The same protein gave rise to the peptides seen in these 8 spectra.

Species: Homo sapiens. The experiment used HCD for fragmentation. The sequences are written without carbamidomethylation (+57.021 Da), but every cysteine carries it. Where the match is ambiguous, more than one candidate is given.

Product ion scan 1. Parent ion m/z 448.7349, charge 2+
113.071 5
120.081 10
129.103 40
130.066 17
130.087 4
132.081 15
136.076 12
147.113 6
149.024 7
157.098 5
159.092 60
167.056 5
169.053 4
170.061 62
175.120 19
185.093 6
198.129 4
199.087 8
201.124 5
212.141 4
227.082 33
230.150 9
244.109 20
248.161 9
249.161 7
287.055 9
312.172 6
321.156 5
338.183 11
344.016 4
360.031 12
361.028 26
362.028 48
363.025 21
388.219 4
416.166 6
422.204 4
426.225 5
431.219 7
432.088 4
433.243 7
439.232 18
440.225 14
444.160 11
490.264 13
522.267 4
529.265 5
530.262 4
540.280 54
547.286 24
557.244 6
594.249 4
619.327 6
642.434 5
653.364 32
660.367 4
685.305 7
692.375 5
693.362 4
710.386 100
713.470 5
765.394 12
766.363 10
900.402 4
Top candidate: WGLTTYR
P(correct): 99%
Peak labels:
113.071 5 unassigned
120.081 10 unassigned
129.103 40 unassigned
130.066 17 unassigned
130.087 4 unassigned
132.081 15 unassigned
136.076 12 imm(Y)
147.113 6 unassigned
149.024 7 unassigned
157.098 5 unassigned
159.092 60 imm(W)
167.056 5 unassigned
169.053 4 unassigned
170.061 62 unassigned
175.120 19 y1
185.093 6 unassigned
198.129 4 unassigned
199.087 8 unassigned
201.124 5 unassigned
212.141 4 unassigned
227.082 33 unassigned
230.150 9 unassigned
244.109 20 b2
248.161 9 unassigned
249.161 7 unassigned
287.055 9 unassigned
312.172 6 unassigned
321.156 5 y2-NH3
338.183 11 y2
344.016 4 unassigned
360.031 12 unassigned
361.028 26 unassigned
362.028 48 unassigned
363.025 21 unassigned
388.219 4 unassigned
416.166 6 unassigned
422.204 4 y3-NH3
426.225 5 unassigned
431.219 7 unassigned
432.088 4 unassigned
433.243 7 unassigned
439.232 18 y3
440.225 14 precursor-NH3(2+)
444.160 11 unassigned
490.264 13 unassigned
522.267 4 y4-H2O
529.265 5 unassigned
530.262 4 unassigned
540.280 54 y4
547.286 24 unassigned
557.244 6 unassigned
594.249 4 unassigned
619.327 6 unassigned
642.434 5 unassigned
653.364 32 y5
660.367 4 unassigned
685.305 7 unassigned
692.375 5 y6-H2O
693.362 4 y6-NH3
710.386 100 y6
713.470 5 unassigned
765.394 12 unassigned
766.363 10 unassigned
900.402 4 unassigned

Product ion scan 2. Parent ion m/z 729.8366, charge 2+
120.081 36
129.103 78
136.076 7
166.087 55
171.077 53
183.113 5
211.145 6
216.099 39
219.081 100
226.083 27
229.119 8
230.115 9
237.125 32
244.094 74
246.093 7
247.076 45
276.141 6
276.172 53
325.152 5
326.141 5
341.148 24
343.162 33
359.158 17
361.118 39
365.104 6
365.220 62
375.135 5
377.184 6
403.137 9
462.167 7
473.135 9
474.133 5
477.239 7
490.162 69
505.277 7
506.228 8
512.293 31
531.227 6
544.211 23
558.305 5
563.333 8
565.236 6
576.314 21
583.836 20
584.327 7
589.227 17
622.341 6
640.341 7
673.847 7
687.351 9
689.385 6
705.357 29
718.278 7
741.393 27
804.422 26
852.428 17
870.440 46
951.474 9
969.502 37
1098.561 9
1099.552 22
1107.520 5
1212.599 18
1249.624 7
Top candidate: DMNEVETQFKAF
P(correct): 99%
Peak labels:
120.081 36 imm(F)
129.103 78 unassigned
136.076 7 unassigned
166.087 55 y1
171.077 53 unassigned
183.113 5 unassigned
211.145 6 unassigned
216.099 39 internal-NE-CO
219.081 100 a2
226.083 27 internal-NE-H2O
229.119 8 internal-EV
230.115 9 internal-TQ
237.125 32 y2
244.094 74 internal-NE
246.093 7 internal-MN
247.076 45 b2
276.141 6 unassigned
276.172 53 internal-FK
325.152 5 internal-NEV-H2O
326.141 5 unassigned
341.148 24 internal-ETQ-H2O
343.162 33 internal-NEV
359.158 17 internal-ETQ
361.118 39 b3
365.104 6 unassigned
365.220 62 y3
375.135 5 internal-MNE
377.184 6 internal-TQF
403.137 9 unassigned
462.167 7 a4
473.135 9 b4-NH3
474.133 5 unassigned
477.239 7 unassigned
490.162 69 b4
505.277 7 internal-TQFK
506.228 8 internal-ETQF
512.293 31 y4
531.227 6 unassigned
544.211 23 unassigned
558.305 5 unassigned
563.333 8 unassigned
565.236 6 unassigned
576.314 21 unassigned
583.836 20 unassigned
584.327 7 unassigned
589.227 17 b5
622.341 6 unassigned
640.341 7 y5
673.847 7 unassigned
687.351 9 unassigned
689.385 6 unassigned
705.357 29 unassigned
718.278 7 b6
741.393 27 y6
804.422 26 unassigned
852.428 17 y7-H2O
870.440 46 y7
951.474 9 unassigned
969.502 37 y8
1098.561 9 y9
1099.552 22 unassigned
1107.520 5 unassigned
1212.599 18 y10
1249.624 7 unassigned

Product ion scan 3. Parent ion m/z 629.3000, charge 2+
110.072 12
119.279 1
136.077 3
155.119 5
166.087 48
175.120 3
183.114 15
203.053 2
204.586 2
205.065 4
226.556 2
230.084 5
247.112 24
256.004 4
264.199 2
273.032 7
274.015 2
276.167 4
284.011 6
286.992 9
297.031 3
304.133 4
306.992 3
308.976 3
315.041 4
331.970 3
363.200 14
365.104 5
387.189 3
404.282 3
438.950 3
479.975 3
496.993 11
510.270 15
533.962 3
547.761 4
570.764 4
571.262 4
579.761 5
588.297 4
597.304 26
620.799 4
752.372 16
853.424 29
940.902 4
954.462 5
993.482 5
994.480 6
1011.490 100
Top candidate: VM[Oxidation]GTTNQFSTR
P(correct): 99%
Peak labels:
110.072 12 unassigned
119.279 1 unassigned
136.077 3 unassigned
155.119 5 unassigned
166.087 48 unassigned
175.120 3 y1
183.114 15 b2-CH4SO
203.053 2 unassigned
204.586 2 unassigned
205.065 4 internal-M[Oxidation]G
226.556 2 unassigned
230.084 5 unassigned
247.112 24 b2
256.004 4 unassigned
264.199 2 unassigned
273.032 7 unassigned
274.015 2 unassigned
276.167 4 y2
284.011 6 unassigned
286.992 9 unassigned
297.031 3 unassigned
304.133 4 b3
306.992 3 unassigned
308.976 3 unassigned
315.041 4 unassigned
331.970 3 unassigned
363.200 14 y3
365.104 5 unassigned
387.189 3 unassigned
404.282 3 unassigned
438.950 3 unassigned
479.975 3 unassigned
496.993 11 unassigned
510.270 15 y4
533.962 3 unassigned
547.761 4 unassigned
570.764 4 y10-H2O(2+)
571.262 4 y10-H2O(2+) M+1
579.761 5 y10(2+)
588.297 4 unassigned
597.304 26 precursor-CH4SO(2+)
620.799 4 unassigned
752.372 16 y6
853.424 29 y7
940.902 4 unassigned
954.462 5 y8
993.482 5 y9-H2O
994.480 6 y9-H2O M+1
1011.490 100 y9

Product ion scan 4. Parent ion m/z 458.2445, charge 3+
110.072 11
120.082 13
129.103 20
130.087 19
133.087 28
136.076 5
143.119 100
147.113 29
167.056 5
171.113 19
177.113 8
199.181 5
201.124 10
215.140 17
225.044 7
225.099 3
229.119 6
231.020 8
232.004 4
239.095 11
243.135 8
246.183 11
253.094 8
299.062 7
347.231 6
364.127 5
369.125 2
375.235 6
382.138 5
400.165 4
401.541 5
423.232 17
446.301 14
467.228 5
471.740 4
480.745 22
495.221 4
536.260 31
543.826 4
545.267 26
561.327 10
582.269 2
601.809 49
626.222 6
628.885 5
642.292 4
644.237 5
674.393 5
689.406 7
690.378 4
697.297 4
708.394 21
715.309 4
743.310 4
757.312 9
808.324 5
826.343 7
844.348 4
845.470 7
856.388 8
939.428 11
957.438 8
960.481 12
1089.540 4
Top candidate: GLIEDHFDVTVK
P(correct): 99%
Peak labels:
110.072 11 imm(H)
120.082 13 imm(F)
129.103 20 y1-H2O
130.087 19 y1-NH3
133.087 28 unassigned
136.076 5 unassigned
143.119 100 a2
147.113 29 y1
167.056 5 unassigned
171.113 19 b2
177.113 8 unassigned
199.181 5 unassigned
201.124 10 internal-VT
215.140 17 y4-NH3(2+)
225.044 7 unassigned
225.099 3 internal-DH-CO
229.119 6 unassigned
231.020 8 unassigned
232.004 4 unassigned
239.095 11 unassigned
243.135 8 internal-IE
246.183 11 y2
253.094 8 internal-DH
299.062 7 unassigned
347.231 6 y3
364.127 5 internal-EDH-H2O
369.125 2 unassigned
375.235 6 unassigned
382.138 5 internal-EDH
400.165 4 internal-DHF
401.541 5 y10(3+)
423.232 17 y7(2+)
446.301 14 y4
467.228 5 unassigned
471.740 4 y8-H2O(2+)
480.745 22 y8(2+)
495.221 4 internal-IEDH
536.260 31 y9-H2O(2+)
543.826 4 unassigned
545.267 26 y9(2+)
561.327 10 y5
582.269 2 unassigned
601.809 49 y10(2+)
626.222 6 unassigned
628.885 5 unassigned
642.292 4 unassigned
644.237 5 unassigned
674.393 5 unassigned
689.406 7 unassigned
690.378 4 unassigned
697.297 4 unassigned
708.394 21 y6
715.309 4 unassigned
743.310 4 unassigned
757.312 9 unassigned
808.324 5 unassigned
826.343 7 unassigned
844.348 4 unassigned
845.470 7 unassigned
856.388 8 unassigned
939.428 11 unassigned
957.438 8 unassigned
960.481 12 y8
1089.540 4 unassigned

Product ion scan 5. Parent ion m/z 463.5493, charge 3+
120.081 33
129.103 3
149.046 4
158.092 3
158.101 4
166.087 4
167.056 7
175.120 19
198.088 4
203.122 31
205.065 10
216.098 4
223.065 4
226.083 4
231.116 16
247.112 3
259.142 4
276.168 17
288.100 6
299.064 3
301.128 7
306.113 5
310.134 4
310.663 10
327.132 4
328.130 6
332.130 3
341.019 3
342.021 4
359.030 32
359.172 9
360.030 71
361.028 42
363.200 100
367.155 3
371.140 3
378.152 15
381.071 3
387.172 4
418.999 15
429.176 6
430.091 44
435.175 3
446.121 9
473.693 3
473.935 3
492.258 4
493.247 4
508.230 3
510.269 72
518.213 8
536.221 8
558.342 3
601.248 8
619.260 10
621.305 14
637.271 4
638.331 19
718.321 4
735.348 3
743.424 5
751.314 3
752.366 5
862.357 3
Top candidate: MVM[Oxidation]GTTNQFSTR
P(correct): 95%
Peak labels:
120.081 33 imm(F)
129.103 3 unassigned
149.046 4 unassigned
158.092 3 y1-NH3
158.101 4 unassigned
166.087 4 unassigned
167.056 7 unassigned
175.120 19 y1
198.088 4 internal-TN-H2O
203.122 31 a2
205.065 10 internal-M[Oxidation]G
216.098 4 internal-TN
223.065 4 unassigned
226.083 4 unassigned
231.116 16 b2
247.112 3 internal-VM[Oxidation]
259.142 4 y2-NH3
276.168 17 y2
288.100 6 internal-M[Oxidation]GT-H2O
299.064 3 unassigned
301.128 7 unassigned
306.113 5 internal-M[Oxidation]GT
310.134 4 unassigned
310.663 10 y5-H2O(2+)
327.132 4 unassigned
328.130 6 unassigned
332.130 3 unassigned
341.019 3 unassigned
342.021 4 unassigned
359.030 32 unassigned
359.172 9 unassigned
360.030 71 unassigned
361.028 42 unassigned
363.200 100 y3
367.155 3 unassigned
371.140 3 unassigned
378.152 15 b3
381.071 3 unassigned
387.172 4 unassigned
418.999 15 unassigned
429.176 6 unassigned
430.091 44 unassigned
435.175 3 b4
446.121 9 unassigned
473.693 3 unassigned
473.935 3 unassigned
492.258 4 y4-H2O
493.247 4 y4-NH3
508.230 3 a5
510.269 72 y4
518.213 8 b5-H2O
536.221 8 b5
558.342 3 unassigned
601.248 8 unassigned
619.260 10 b6-H2O
621.305 14 y5-NH3
637.271 4 b6
638.331 19 y5
718.321 4 unassigned
735.348 3 y6-NH3
743.424 5 unassigned
751.314 3 b7
752.366 5 y6
862.357 3 unassigned

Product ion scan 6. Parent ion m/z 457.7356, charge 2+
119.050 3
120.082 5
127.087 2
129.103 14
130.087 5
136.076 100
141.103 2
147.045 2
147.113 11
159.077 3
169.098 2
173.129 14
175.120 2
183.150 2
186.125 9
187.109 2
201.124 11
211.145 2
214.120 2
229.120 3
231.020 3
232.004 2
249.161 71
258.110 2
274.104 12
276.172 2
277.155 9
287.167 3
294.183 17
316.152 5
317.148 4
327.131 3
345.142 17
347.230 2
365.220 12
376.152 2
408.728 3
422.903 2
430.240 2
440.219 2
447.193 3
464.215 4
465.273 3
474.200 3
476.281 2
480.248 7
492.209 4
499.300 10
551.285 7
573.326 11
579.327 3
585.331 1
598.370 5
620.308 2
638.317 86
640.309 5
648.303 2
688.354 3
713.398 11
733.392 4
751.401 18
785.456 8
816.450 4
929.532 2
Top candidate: YLSADAFK
P(correct): 99%
Peak labels:
119.050 3 unassigned
120.082 5 imm(F)
127.087 2 unassigned
129.103 14 y1-H2O
130.087 5 y1-NH3
136.076 100 imm(Y)
141.103 2 unassigned
147.045 2 unassigned
147.113 11 y1
159.077 3 internal-SA
169.098 2 unassigned
173.129 14 internal-LS-CO
175.120 2 unassigned
183.150 2 unassigned
186.125 9 unassigned
187.109 2 unassigned
201.124 11 internal-LS
211.145 2 unassigned
214.120 2 unassigned
229.120 3 unassigned
231.020 3 unassigned
232.004 2 unassigned
249.161 71 a2
258.110 2 internal-ADA
274.104 12 internal-SAD
276.172 2 y2-H2O
277.155 9 b2
287.167 3 unassigned
294.183 17 y2
316.152 5 unassigned
317.148 4 unassigned
327.131 3 unassigned
345.142 17 internal-SADA
347.230 2 unassigned
365.220 12 y3
376.152 2 unassigned
408.728 3 unassigned
422.903 2 unassigned
430.240 2 unassigned
440.219 2 unassigned
447.193 3 unassigned
464.215 4 unassigned
465.273 3 unassigned
474.200 3 unassigned
476.281 2 unassigned
480.248 7 y4
492.209 4 unassigned
499.300 10 unassigned
551.285 7 y5
573.326 11 unassigned
579.327 3 unassigned
585.331 1 unassigned
598.370 5 unassigned
620.308 2 y6-H2O
638.317 86 y6
640.309 5 unassigned
648.303 2 unassigned
688.354 3 unassigned
713.398 11 unassigned
733.392 4 y7-H2O
751.401 18 y7
785.456 8 unassigned
816.450 4 unassigned
929.532 2 unassigned

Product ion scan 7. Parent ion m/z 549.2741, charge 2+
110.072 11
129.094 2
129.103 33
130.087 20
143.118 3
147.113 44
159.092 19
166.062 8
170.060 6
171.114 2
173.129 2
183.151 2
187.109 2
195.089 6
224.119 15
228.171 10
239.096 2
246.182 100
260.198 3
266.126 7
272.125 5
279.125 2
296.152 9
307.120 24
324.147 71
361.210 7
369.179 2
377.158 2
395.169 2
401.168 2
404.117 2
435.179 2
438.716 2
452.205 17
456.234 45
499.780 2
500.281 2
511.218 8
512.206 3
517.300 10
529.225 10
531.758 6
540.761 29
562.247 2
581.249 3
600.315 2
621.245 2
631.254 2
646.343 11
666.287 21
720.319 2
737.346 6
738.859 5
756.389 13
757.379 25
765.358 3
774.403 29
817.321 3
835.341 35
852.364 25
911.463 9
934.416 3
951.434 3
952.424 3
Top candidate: WHQEGVDVK
P(correct): 99%
Peak labels:
110.072 11 imm(H)
129.094 2 unassigned
129.103 33 y1-H2O
130.087 20 y1-NH3
143.118 3 unassigned
147.113 44 y1
159.092 19 imm(W)
166.062 8 unassigned
170.060 6 unassigned
171.114 2 unassigned
173.129 2 unassigned
183.151 2 unassigned
187.109 2 unassigned
195.089 6 unassigned
224.119 15 unassigned
228.171 10 y2-H2O
239.096 2 unassigned
246.182 100 y2
260.198 3 unassigned
266.126 7 internal-HQ
272.125 5 internal-GVD
279.125 2 unassigned
296.152 9 a2
307.120 24 unassigned
324.147 71 b2
361.210 7 y3
369.179 2 unassigned
377.158 2 internal-HQE-H2O
395.169 2 internal-HQE
401.168 2 internal-EGVD
404.117 2 unassigned
435.179 2 b3-NH3
438.716 2 unassigned
452.205 17 b3
456.234 45 y8(2+)
499.780 2 unassigned
500.281 2 unassigned
511.218 8 unassigned
512.206 3 unassigned
517.300 10 y5
529.225 10 unassigned
531.758 6 unassigned
540.761 29 precursor-NH3(2+)
562.247 2 unassigned
581.249 3 b4
600.315 2 unassigned
621.245 2 b5-NH3
631.254 2 unassigned
646.343 11 y6
666.287 21 unassigned
720.319 2 b6-NH3
737.346 6 b6
738.859 5 unassigned
756.389 13 y7-H2O
757.379 25 y7-NH3
765.358 3 unassigned
774.403 29 y7
817.321 3 unassigned
835.341 35 b7-NH3
852.364 25 b7
911.463 9 y8
934.416 3 b8-NH3
951.434 3 b8
952.424 3 unassigned

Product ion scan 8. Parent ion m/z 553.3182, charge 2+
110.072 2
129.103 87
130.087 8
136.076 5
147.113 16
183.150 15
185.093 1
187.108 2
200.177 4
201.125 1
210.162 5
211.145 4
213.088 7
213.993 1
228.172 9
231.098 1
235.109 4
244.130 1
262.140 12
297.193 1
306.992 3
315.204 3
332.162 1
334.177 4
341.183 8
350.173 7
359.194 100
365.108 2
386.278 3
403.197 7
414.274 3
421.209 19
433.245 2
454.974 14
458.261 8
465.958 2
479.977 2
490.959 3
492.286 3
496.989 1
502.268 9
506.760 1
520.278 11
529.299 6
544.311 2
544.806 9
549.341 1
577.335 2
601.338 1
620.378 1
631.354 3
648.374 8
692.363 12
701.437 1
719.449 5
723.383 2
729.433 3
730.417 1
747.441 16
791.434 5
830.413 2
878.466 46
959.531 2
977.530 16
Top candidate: KVSVYAVPDK
P(correct): 99%
Peak labels:
110.072 2 unassigned
129.103 87 y1-H2O
130.087 8 y1-NH3
136.076 5 imm(Y)
147.113 16 y1
183.150 15 unassigned
185.093 1 internal-PD-CO
187.108 2 internal-VS
200.177 4 a2
201.125 1 unassigned
210.162 5 b2-H2O
211.145 4 b2-NH3
213.088 7 internal-PD
213.993 1 unassigned
228.172 9 b2
231.098 1 unassigned
235.109 4 internal-YA
244.130 1 y2-H2O
262.140 12 y2
297.193 1 b3-H2O
306.992 3 unassigned
315.204 3 b3
332.162 1 internal-SVY-H2O
334.177 4 internal-VYA
341.183 8 y3-H2O
350.173 7 internal-SVY
359.194 100 y3
365.108 2 unassigned
386.278 3 a4
403.197 7 unassigned
414.274 3 b4
421.209 19 internal-SVYA
433.245 2 internal-VYAV
454.974 14 unassigned
458.261 8 y4
465.958 2 unassigned
479.977 2 unassigned
490.959 3 unassigned
492.286 3 unassigned
496.989 1 unassigned
502.268 9 unassigned
506.760 1 unassigned
520.278 11 unassigned
529.299 6 y5
544.311 2 precursor-H2O(2+)
544.806 9 precursor-NH3(2+)
549.341 1 a5
577.335 2 b5
601.338 1 unassigned
620.378 1 a6
631.354 3 b6-NH3
648.374 8 b6
692.363 12 y6
701.437 1 unassigned
719.449 5 a7
723.383 2 unassigned
729.433 3 b7-H2O
730.417 1 b7-NH3
747.441 16 b7
791.434 5 y7
830.413 2 unassigned
878.466 46 y8
959.531 2 b9
977.530 16 y9

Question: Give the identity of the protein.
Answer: Endoplasmic reticulum aminopeptidase 1 (ERAP1, Q9NZ08).

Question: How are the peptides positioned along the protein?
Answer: GLIEDHFDVTVK (230-241), KVSVYAVPDK (266-275), WGLTTYR (322-328), YLSADAFK (451-458), WHQEGVDVK (510-518), DMNEVETQFKAF (691-702), MVMGTTNQFSTR (874-885), VMGTTNQFSTR (875-885).

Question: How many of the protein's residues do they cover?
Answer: 7% of the protein: 70 of 941 residues.